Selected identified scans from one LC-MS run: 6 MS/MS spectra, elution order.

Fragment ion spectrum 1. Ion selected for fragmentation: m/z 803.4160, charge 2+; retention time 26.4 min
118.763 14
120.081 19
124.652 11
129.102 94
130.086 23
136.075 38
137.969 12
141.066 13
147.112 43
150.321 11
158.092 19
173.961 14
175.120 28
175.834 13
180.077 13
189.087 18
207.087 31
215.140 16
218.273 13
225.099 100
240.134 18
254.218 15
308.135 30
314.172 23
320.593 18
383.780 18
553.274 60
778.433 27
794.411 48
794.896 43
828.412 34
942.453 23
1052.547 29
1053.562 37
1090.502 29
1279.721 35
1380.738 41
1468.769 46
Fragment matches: immonium F = 120.081, y1-18 = 129.102, y1-17 = 130.086, y1 = 147.112, internal ST = 189.087, b2-18 = 207.087, b2 = 225.099, b3-18 = 308.135, b5 = 553.274, precursor-17^2 = 794.411, b7 = 828.412, b8 = 942.453, y8 = 1052.547, y11 = 1380.738
Putative peptide: HSTVQFQNFQQIK at M+1 85%
Chemical formula: C72H109N21O21
Protein's organism: Anaerostipes caccae

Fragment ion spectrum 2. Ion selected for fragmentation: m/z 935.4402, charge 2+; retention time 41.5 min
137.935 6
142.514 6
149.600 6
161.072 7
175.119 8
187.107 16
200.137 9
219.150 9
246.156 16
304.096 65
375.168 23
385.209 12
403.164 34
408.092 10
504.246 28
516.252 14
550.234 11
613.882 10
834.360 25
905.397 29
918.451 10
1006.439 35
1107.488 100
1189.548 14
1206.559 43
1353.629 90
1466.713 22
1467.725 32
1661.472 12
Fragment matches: a2 = 161.072, y1 = 175.119, y2 = 246.156, b3 = 304.096, a4 = 375.168, b4 = 403.164, y4 = 504.246, b5 = 516.252, y7 = 834.360, y8 = 905.397, y9 = 1006.439, y10 = 1107.488, y11 = 1206.559, y12 = 1353.629, y13 = 1466.713, y13 isotope = 1467.725
Putative peptide: GMDVIFVTTANTDEEAR at M+1 99%
Chemical formula: C78H125N21O30S
Protein's organism: Anaerostipes caccae

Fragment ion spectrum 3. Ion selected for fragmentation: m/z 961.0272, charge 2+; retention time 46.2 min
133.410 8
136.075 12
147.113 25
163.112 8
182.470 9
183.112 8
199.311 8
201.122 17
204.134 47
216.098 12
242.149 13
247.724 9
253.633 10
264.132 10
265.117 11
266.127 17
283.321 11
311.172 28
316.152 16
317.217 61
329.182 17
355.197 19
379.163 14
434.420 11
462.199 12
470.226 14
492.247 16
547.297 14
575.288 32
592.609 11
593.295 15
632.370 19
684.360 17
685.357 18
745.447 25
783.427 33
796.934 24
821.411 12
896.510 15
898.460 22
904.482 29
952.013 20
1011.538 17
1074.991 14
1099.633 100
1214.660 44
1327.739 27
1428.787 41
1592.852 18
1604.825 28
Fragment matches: immonium Y = 136.075, y1 = 147.113, b2-18 = 183.112, b2 = 201.122, y2 = 204.134, internal SQ = 216.098, internal YT = 265.117, b3-18 = 311.172, internal SEV = 316.152, y3 = 317.217, b3 = 329.182, internal PEK = 355.197, internal SQY = 379.163, internal DPEK = 470.226, b4 = 492.247, b5-18 = 575.288, b5 = 593.295, y6 = 632.370, internal PEKISE = 684.360, internal PEKISE isotope = 685.357, y7 = 745.447, b7 = 821.411, precursor-17^2 = 952.013, y10 = 1099.633, y11 = 1214.660, y12 = 1327.739, y13 = 1428.787
Putative peptide: ISQYTIDPEKISEVIGK at M+1 99%
Chemical formula: C86H142N20O29
Protein's organism: Anaerostipes caccae

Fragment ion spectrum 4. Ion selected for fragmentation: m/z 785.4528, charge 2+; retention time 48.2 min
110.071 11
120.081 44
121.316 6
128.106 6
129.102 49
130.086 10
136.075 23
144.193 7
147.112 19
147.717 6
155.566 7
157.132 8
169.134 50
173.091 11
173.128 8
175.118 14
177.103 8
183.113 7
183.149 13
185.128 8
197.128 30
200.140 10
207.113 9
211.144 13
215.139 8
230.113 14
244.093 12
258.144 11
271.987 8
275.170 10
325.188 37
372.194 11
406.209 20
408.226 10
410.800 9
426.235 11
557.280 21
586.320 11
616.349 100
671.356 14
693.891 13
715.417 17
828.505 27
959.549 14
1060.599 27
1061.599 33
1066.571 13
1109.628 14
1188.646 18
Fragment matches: y1-18 = 129.102, y1-17 = 130.086, y1 = 147.112, a2 = 157.132, b2 = 185.128, y2-17 = 258.144, y2 = 275.170, internal PVQ = 325.188, y3 = 406.209, internal PVQT = 426.235, y10-17^2 = 586.320, y5 = 616.349, y6 = 715.417, y7 = 828.505, y8 = 959.549, y9 = 1060.599, y9 isotope = 1061.599, y10 = 1188.646
Putative peptide: IAPVQTMIVPIMQK at M+1 99%
Chemical formula: C71H125N17O18S2
Protein's organism: Anaerostipes caccae

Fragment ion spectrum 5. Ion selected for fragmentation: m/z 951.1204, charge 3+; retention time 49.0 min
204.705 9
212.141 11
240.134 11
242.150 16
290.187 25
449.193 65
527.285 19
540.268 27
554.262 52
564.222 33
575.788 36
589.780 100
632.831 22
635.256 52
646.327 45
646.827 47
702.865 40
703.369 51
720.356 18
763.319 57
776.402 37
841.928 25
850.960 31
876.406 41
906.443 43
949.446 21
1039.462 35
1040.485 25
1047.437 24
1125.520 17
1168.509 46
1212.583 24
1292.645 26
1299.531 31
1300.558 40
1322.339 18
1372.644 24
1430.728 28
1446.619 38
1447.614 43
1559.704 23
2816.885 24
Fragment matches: b2 = 242.150, y3 = 449.193, b9^2 = 554.262, y4 = 564.222, b10^2 = 589.780, y5 = 635.256, b11^2 = 646.327, b11^2 isotope = 646.827, b12^2 = 702.865, b12^2 isotope = 703.369, y6 = 763.319, b13^2 = 776.402, b14^2 = 841.928, y7 = 876.406, b15^2 = 906.443, y8 = 1039.462, y9 = 1168.509, y10 = 1299.531, y11 = 1446.619, y11 isotope = 1447.614, y12 = 1559.704
Putative peptide: IQAQEERDHAILFMEYLQAN[Deamidated]NC[Carbamidomethyl]R at M+1 90%
Chemical formula: C121H188N36O40S2
Protein's organism: Anaerostipes caccae

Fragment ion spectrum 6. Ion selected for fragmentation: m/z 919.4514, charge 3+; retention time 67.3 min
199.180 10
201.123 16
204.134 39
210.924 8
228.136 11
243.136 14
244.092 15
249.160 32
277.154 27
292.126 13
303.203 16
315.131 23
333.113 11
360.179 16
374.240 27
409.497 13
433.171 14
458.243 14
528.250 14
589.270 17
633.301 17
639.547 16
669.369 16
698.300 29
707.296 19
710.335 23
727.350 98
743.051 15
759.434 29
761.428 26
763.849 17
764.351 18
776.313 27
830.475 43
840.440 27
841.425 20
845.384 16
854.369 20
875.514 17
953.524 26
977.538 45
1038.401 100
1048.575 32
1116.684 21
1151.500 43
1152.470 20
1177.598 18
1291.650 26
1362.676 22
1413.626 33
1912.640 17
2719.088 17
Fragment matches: internal PVNF = 458.243, b5 = 589.270, b12-18^2 = 698.300, b12^2 = 707.296, y6-17 = 710.335, y6 = 727.350, b13^2 = 763.849, b13^2 isotope = 764.351, y7 = 840.440, b14^2 = 845.384, y8 = 953.524, b22-18^2 = 1291.650, b12 = 1413.626
Putative peptide: APC[Carbamidomethyl]FIKDDSESYIYLILPVNFNH at M+1 90%
Chemical formula: C128H187N29O37S
Protein's organism: Anaerostipes caccae

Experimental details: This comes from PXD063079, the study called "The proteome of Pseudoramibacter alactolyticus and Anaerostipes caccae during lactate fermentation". Species in the dataset: Anaerostipes caccae and Pseudoramibacter alactolyticus. Proteomics of the chain-elongating bacteria Pseudoramibacter alactolyticus and Anaerostipes caccae grown on lactate with added acetate. For P. alactolyticus, the effect of leaving out acetate on the soluble proteome was also tested by comparing cultures grown on lactate with and without acetate. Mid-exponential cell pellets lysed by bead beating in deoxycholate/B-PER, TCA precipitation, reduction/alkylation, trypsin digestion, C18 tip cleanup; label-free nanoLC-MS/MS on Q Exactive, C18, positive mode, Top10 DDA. Conditions of this sample: material: cells; time: mid-exponential phase. For digestion, trypsin was used. Note that the data were acquired on Q Exactive with HCD fragmentation.